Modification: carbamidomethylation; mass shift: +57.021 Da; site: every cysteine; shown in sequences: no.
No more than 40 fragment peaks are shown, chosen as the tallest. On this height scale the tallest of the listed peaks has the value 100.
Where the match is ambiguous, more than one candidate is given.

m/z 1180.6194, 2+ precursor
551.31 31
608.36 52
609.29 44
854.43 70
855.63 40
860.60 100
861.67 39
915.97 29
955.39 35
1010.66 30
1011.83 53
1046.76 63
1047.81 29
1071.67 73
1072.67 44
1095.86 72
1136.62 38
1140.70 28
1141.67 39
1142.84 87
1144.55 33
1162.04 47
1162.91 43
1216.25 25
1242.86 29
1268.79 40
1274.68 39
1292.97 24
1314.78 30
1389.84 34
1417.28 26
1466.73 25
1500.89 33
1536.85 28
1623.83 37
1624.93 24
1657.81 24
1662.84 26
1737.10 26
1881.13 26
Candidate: GIPQIEVSFDIDAN[Deamidated]GIVHVHAK
Probability correct: 90%
Elemental formula: C106H166N28O33
Theoretical neutral mass: 2359.2172 Da
Intensity explained: 38%
Backbone bonds with an ion: 8 of 21
From protein: Chaperone protein DnaK (dnaK, U1FCX6)
Protein positions: 440-461
Species: Cutibacterium granulosum
Fragment matches:
860.60: y8
861.67: y8 M+1
1046.76: y10
1047.81: y10 M+1
1095.86: y20^2
1162.04: y11
1162.91: y11 M+1
1274.68: y12
1314.78: b12
1389.84: y13
1500.89: b14
1536.85: y14
1623.83: y15
1624.93: y15 M+1

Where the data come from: The origin of the sample is Cutibacterium granulosum DSM 20700. enzyme=trypsin. Spectra were acquired by CID fragmentation; the instrument was Orbitrap Fusion Lumos. Low-resolution MS/MS; allow 0.5 m/z on fragment masses.